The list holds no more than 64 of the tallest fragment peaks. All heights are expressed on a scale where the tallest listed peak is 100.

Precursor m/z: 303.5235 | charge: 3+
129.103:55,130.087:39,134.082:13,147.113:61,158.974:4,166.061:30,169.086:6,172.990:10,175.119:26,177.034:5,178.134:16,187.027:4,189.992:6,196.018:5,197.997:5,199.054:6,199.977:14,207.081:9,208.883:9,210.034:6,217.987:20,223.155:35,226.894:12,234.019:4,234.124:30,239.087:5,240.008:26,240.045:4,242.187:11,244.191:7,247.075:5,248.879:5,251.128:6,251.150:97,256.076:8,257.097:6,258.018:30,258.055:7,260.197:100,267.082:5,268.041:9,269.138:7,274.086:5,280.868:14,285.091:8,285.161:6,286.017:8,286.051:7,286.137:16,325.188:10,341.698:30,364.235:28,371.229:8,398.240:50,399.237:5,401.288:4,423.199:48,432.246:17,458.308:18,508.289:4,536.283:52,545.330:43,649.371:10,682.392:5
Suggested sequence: LLHLGDIK
Certainty: 0.99
Modifications: none; Monoisotopic mass: 907.5491 Da; Explained intensity: 44%; Bond coverage: 6 of 7; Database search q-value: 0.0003; Residues the ladder does not order: G5-D6
Ions assigned: y1-H2O = 129.10; y1-NH3 = 130.09; y1 = 147.11; y2-H2O = 242.19; y2 = 260.20; b6^2 = 325.19; y6^2 = 341.70; b3 = 364.24; y7^2 = 398.24; internal HLGD = 423.20; y4 = 432.25; y5 = 545.33; b6 = 649.37; y6 = 682.39

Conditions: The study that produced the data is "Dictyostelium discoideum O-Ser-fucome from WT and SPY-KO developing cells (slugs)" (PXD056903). Source organism: Dictyostelium discoideum. Conditions of this sample: strain: AX3; genotype: wild type; treatment: immunoprecipitation with anti-O-Ser-fucose antibody; extract: anti-FOS immunoprecipitate. Cleaved with trypsin. Fragmentation was carried out by HCD, with Q Exactive Plus as the instrument.